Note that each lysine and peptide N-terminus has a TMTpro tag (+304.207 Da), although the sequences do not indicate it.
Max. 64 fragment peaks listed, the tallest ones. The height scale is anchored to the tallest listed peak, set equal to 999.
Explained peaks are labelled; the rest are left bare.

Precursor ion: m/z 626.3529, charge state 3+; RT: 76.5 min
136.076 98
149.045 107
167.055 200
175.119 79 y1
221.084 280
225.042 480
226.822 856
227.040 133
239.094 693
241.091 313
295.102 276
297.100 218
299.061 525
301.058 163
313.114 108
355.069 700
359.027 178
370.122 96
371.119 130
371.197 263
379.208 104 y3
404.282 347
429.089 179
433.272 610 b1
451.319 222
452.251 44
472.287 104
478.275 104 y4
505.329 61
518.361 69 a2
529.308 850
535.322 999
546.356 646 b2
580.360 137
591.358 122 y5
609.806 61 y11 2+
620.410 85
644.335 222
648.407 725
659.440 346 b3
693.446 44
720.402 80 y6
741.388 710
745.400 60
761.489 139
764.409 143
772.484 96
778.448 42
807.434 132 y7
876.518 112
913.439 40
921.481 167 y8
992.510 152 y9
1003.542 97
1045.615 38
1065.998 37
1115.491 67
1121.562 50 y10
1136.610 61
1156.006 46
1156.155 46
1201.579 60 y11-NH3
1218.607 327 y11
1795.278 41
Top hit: QILPEANSQ(+0.98)IVGFR
P(correct): 99%
Molecular formula: C78[13C]7H138N20[15N]2O25; Error: -0.5 ppm; Share of listed intensity explained: 21%; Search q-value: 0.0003; Order not shown by the fragments: G12-F13

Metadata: For digestion, trypsin was used. Acquired on Orbitrap Fusion Lumos.